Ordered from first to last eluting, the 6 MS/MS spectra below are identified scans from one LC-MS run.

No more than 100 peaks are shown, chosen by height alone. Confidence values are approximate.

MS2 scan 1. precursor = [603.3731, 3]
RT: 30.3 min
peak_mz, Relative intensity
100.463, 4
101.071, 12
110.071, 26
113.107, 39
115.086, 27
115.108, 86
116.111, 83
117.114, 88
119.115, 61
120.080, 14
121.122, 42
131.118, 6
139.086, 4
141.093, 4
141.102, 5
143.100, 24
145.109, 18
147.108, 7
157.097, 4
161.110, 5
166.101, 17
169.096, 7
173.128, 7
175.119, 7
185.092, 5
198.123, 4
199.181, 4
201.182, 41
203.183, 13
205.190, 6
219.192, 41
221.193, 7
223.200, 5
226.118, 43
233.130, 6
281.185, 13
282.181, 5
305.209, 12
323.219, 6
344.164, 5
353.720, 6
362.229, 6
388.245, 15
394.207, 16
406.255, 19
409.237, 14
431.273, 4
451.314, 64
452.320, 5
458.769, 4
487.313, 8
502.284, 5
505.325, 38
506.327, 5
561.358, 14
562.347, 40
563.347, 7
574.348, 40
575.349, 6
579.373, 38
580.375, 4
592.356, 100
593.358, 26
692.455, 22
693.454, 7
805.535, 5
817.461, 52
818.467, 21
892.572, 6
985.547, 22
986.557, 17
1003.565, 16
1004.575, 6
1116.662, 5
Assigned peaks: y1 at 451.314, y2 at 579.373, y3 at 692.455, y4 at 805.535, y5 at 892.572, b1 at 406.255, b2 at 505.325, b3 at 592.356, b5 at 817.461, b7 at 1003.565, y2-18 at 561.358, y2-17 at 562.347, b2-18 at 487.313, b3-18 at 574.348, b7-18 at 985.547, int(SP-28) at 157.097, int(SP) at 185.092, int(PQ-28) at 198.123, int(PQ) at 226.118, imm(Q) at 101.071, cleaved tag at 305.209, reporter ion at 113.107, reporter ion at 115.108, reporter ion at 116.111, reporter ion at 117.114, reporter ion at 119.115, reporter ion at 121.122, y1 isotope at 452.320, b2 isotope at 506.327, y2-17 isotope at 563.347, b3-18 isotope at 575.349, y2 isotope at 580.375, b3 isotope at 593.358, y3 isotope at 693.454, b5 isotope at 818.467, b7-18 isotope at 986.557, b7 isotope at 1004.575
Interpretation: (itraq8)-TVSPQVSLLQK(itraq8), probability 0.99

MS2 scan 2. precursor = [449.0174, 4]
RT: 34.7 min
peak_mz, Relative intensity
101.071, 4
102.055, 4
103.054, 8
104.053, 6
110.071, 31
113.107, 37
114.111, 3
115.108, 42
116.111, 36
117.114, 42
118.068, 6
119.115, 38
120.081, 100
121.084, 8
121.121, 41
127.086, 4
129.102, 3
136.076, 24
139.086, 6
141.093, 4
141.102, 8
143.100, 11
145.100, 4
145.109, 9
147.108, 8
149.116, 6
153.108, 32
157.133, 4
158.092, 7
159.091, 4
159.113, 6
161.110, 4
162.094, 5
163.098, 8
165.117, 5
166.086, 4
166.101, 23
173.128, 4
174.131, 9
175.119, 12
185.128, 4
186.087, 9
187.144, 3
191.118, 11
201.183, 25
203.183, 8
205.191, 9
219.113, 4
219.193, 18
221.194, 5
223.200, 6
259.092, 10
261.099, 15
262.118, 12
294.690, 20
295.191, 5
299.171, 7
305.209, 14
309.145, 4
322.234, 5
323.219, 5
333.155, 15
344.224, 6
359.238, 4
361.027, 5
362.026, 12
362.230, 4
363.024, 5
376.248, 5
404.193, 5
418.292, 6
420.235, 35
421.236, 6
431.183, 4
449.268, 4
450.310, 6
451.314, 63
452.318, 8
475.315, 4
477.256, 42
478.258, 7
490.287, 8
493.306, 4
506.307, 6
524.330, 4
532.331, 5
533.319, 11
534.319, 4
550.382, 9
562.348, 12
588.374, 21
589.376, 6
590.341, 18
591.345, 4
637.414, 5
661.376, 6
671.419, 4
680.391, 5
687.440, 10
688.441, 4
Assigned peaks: y1 at 451.314, y2 at 588.374, y2^2+ at 294.690, y3 at 687.440, y3^2+ at 344.224, y6^2+ at 493.306, b1 at 420.235, b2 at 477.256, b3 at 590.341, b4 at 661.376, a3 at 562.348, int(NAI) at 299.171, int(AFN) at 333.155, imm(H) at 110.071, cleaved tag at 305.209, reporter ion at 113.107, reporter ion at 114.111, reporter ion at 115.108, reporter ion at 116.111, reporter ion at 117.114, reporter ion at 119.115, reporter ion at 121.121, y2^2+ isotope at 295.191, b1 isotope at 421.236, y1 isotope at 452.318, b2 isotope at 478.258, y2 isotope at 589.376, b3 isotope at 591.345, y3 isotope at 688.441
Interpretation: (itraq8)-DGLAFNAIVHK(itraq8), probability 0.99

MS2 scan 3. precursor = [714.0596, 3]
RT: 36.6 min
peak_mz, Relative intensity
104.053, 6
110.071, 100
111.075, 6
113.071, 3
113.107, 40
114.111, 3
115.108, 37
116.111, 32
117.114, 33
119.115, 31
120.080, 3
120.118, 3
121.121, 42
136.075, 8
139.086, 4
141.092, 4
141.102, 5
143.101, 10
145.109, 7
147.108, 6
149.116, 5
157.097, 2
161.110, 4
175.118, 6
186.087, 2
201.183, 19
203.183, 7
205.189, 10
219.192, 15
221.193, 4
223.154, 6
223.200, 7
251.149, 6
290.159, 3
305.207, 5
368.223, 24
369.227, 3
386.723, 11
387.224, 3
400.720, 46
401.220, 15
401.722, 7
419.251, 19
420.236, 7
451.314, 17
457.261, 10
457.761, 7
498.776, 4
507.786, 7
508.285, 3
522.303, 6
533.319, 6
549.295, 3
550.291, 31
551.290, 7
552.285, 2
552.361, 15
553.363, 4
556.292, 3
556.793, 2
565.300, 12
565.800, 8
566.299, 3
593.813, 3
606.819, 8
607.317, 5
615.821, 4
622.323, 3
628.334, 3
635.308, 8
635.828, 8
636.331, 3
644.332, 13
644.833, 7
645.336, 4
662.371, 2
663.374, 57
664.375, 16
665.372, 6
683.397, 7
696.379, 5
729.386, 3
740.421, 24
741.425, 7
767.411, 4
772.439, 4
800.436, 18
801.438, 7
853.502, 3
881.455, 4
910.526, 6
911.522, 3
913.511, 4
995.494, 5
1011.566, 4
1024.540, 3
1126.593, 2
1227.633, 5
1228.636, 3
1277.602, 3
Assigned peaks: y1 at 451.314, y2 at 552.361, y3 at 683.397, y4 at 740.421, y5 at 853.502, y6 at 910.526, y7 at 1011.566, y8 at 1126.593, y9 at 1227.633, b1 at 419.251, b2 at 550.291, b3 at 663.374, b4 at 800.436, b4^2+ at 400.720, b5 at 913.511, b5^2+ at 457.261, b6^2+ at 507.786, b7^2+ at 565.300, b8^2+ at 615.821, b9^2+ at 644.332, b11^2+ at 729.386, b6-18^2+ at 498.776, b7-18^2+ at 556.292, b8-18^2+ at 606.819, b9-17^2+ at 635.828, a2 at 522.303, a4 at 772.439, int(LH-28) at 223.154, int(LH) at 251.149, imm(M) at 104.053, imm(H) at 110.071, reporter ion at 113.107, reporter ion at 114.111, reporter ion at 115.108, reporter ion at 116.111, reporter ion at 117.114, reporter ion at 119.115, reporter ion at 120.118, reporter ion at 121.121, imm(H) isotope at 111.075, b4^2+ isotope at 401.220, b4^2+ 2nd isotope at 401.722, b5^2+ isotope at 457.761, b6^2+ isotope at 508.285, b2 isotope at 551.290, y2 isotope at 553.363, b7-18^2+ isotope at 556.793, b7^2+ isotope at 565.800, b7^2+ 2nd isotope at 566.299, b8-18^2+ isotope at 607.317, b9-17^2+ isotope at 636.331, b9^2+ isotope at 644.833, b9^2+ 2nd isotope at 645.336, b3 isotope at 664.375, y4 isotope at 741.425, b4 isotope at 801.438, y6 isotope at 911.522, y9 isotope at 1228.636
Interpretation: (itraq8)-NMLHITDTGIGMTK(itraq8), probability 0.99

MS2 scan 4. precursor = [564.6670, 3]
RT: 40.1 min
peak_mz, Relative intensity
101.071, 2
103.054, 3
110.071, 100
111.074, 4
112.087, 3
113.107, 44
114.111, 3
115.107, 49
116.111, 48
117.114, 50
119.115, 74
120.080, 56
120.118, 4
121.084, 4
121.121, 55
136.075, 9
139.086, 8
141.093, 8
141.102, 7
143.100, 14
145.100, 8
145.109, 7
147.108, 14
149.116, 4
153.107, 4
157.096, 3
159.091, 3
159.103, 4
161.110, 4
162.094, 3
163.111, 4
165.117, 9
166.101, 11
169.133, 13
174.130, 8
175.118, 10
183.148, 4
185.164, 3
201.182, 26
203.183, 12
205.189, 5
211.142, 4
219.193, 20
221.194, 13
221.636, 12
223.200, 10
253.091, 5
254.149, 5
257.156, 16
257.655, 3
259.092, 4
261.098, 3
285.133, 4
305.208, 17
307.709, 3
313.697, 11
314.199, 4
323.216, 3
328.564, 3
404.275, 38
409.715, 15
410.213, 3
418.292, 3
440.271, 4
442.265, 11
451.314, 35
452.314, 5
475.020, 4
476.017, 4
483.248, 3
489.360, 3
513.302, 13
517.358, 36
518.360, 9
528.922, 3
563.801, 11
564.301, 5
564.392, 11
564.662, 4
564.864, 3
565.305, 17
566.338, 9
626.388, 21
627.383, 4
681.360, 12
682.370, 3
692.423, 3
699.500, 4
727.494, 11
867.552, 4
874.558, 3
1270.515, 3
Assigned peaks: y1 at 451.314, y2 at 566.338, y3 at 681.360, y4^2+ at 409.715, y5^2+ at 483.248, b1 at 404.275, b2 at 517.358, b4 at 727.494, b5 at 874.558, a2 at 489.360, a4 at 699.500, precursor^3+ at 564.662, imm(H) at 110.071, cleaved tag at 305.208, reporter ion at 113.107, reporter ion at 114.111, reporter ion at 115.107, reporter ion at 116.111, reporter ion at 117.114, reporter ion at 119.115, reporter ion at 120.118, reporter ion at 121.121, imm(H) isotope at 111.074, y4^2+ isotope at 410.213, y1 isotope at 452.314, b2 isotope at 518.360
Interpretation: (itraq8)-VLPLFHDDK(itraq8), probability 0.99

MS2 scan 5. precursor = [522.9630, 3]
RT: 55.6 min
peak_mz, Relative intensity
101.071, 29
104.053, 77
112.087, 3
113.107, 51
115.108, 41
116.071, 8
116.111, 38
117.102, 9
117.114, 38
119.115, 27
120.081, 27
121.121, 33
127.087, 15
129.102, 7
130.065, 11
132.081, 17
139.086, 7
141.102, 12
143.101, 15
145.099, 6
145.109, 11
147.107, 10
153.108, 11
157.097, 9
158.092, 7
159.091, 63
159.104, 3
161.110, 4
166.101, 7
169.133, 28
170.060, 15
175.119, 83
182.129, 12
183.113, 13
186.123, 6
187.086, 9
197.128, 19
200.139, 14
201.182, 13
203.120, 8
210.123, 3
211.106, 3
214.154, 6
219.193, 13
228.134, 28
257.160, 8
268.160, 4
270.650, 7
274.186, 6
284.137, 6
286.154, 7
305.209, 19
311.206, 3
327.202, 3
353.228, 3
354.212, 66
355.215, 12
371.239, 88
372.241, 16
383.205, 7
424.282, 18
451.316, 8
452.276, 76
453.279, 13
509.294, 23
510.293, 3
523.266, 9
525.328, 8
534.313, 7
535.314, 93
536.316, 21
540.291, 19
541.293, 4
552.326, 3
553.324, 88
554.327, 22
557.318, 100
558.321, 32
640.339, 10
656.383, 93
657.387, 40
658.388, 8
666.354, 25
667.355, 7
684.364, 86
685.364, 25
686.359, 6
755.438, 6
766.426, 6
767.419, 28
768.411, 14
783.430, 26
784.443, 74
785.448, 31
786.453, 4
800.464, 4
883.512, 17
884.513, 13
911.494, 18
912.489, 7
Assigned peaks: y1 at 175.119, y2 at 274.186, y3 at 371.239, y3^2+ at 186.123, y4 at 557.318, y5 at 656.383, y6 at 784.443, y7 at 883.512, b1 at 452.276, b2 at 553.324, b3 at 684.364, b4 at 783.430, b5 at 911.494, y1-17 at 158.092, y2-17 at 257.160, y3-18 at 353.228, y3-17 at 354.212, y4-17 at 540.291, y4-17^2+ at 270.650, y6-17 at 767.419, b2-18 at 535.314, b3-18 at 666.354, a1 at 424.282, a2 at 525.328, a4 at 755.438, int(PV-28) at 169.133, int(PV) at 197.128, int(VQ-28) at 200.139, int(VQ) at 228.134, int(WP) at 284.137, int(VW) at 286.154, int(VQV) at 327.202, int(VWP) at 383.205, imm(Q) at 101.071, imm(M) at 104.053, imm(R-17) at 112.087, imm(W) at 159.091, cleaved tag at 305.209, reporter ion at 113.107, reporter ion at 115.108, reporter ion at 116.111, reporter ion at 117.102, reporter ion at 117.114, reporter ion at 119.115, reporter ion at 121.121, y3-17 isotope at 355.215, y3 isotope at 372.241, b1 isotope at 453.279, b2-18 isotope at 536.316, y4-17 isotope at 541.293, b2 isotope at 554.327, y4 isotope at 558.321, y5 isotope at 657.387, y5 2nd isotope at 658.388, b3-18 isotope at 667.355, b3 isotope at 685.364, y6 isotope at 785.448, y6 2nd isotope at 786.453, y7 isotope at 884.513, b5 isotope at 912.489
Interpretation: (itraq8)-FTMVQVWPVR, probability 0.99

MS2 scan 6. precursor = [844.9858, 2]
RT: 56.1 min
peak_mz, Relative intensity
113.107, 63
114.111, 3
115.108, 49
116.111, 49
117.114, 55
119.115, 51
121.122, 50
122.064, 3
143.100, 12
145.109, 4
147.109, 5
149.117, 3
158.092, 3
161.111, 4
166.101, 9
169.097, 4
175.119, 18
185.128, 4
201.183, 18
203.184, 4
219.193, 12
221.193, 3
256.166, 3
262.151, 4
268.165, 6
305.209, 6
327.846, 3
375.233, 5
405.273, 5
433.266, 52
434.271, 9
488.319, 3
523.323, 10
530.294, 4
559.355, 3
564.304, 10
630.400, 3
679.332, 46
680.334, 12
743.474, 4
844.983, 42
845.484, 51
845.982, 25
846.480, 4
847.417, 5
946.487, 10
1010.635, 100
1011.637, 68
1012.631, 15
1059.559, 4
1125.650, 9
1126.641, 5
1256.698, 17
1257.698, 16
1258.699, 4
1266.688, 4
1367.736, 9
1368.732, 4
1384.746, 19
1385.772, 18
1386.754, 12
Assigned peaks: y1 at 175.119, y2 at 262.151, y3 at 375.233, y4 at 488.319, y5 at 559.355, y6 at 630.400, y7 at 743.474, y10 at 1010.635, y11 at 1125.650, y12 at 1256.698, b1 at 433.266, b2 at 564.304, b3 at 679.332, b5 at 847.417, b6 at 946.487, b7 at 1059.559, y1-17 at 158.092, a1 at 405.273, precursor^2+ at 844.983, int(PA) at 169.097, int(IA) at 185.128, int(IAA) at 256.166, int(PAV) at 268.165, int(PAVIAA) at 523.323, cleaved tag at 305.209, reporter ion at 113.107, reporter ion at 114.111, reporter ion at 115.108, reporter ion at 116.111, reporter ion at 117.114, reporter ion at 119.115, reporter ion at 121.122, b1 isotope at 434.271, b3 isotope at 680.334, precursor^2+ isotope at 845.484, precursor^2+ 2nd isotope at 845.982, precursor^2+ 3rd isotope at 846.480, y10 isotope at 1011.637, y12 isotope at 1257.698, y12 2nd isotope at 1258.699
Interpretation: (itraq8)-QMDPAVIAAIISR, probability 0.99

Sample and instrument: Cleaved with trypsin. These spectra were measured on Q Exactive.